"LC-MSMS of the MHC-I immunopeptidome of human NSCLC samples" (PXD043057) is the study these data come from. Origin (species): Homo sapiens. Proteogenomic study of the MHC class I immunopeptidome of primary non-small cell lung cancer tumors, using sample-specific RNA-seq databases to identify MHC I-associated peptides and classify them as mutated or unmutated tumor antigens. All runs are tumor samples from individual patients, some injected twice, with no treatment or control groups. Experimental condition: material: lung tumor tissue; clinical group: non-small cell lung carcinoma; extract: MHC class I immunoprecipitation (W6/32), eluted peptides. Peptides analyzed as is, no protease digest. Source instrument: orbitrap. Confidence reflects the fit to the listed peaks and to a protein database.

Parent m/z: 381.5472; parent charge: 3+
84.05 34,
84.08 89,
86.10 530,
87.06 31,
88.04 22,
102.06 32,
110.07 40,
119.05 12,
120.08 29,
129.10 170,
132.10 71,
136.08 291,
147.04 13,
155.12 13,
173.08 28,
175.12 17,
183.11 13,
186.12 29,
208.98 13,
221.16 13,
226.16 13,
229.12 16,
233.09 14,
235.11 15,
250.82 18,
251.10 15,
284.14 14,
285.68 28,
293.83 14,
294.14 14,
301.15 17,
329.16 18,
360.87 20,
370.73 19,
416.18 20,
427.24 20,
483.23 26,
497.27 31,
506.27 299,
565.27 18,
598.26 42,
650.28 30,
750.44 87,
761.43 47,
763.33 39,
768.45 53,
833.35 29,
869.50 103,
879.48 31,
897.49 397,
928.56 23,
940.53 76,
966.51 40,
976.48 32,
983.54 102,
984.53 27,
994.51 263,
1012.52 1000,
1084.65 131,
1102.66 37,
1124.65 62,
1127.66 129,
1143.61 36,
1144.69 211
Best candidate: RRKEPTENI
Confidence: 99%
Mods: none | Formula: C47H83N17O16 | Monoisotopic mass: 1141.6204 Da | Share of listed intensity explained: 41% | Bond coverage: 5 of 8 | Precursor neutral mass: 1141.620 Da | Order taken from the database: R1-K3, P5-T6
Labelled peaks:
* 84.05 = imm(E-H2O)
* 84.08 = imm(K-NH3)
* 86.10 = imm(L/I)
* 87.06 = imm(N)
* 102.06 = imm(E)
* 132.10 = y1
* 221.16 = b3++
* 229.12 = y2-NH3
* 285.68 = b4++
* 497.27 = b8-H2O++
* 506.27 = b8++
* 750.44 = b6-H2O
* 768.45 = b6
* 869.50 = a7
* 879.48 = b7-H2O
* 897.49 = b7
* 994.51 = b8-NH3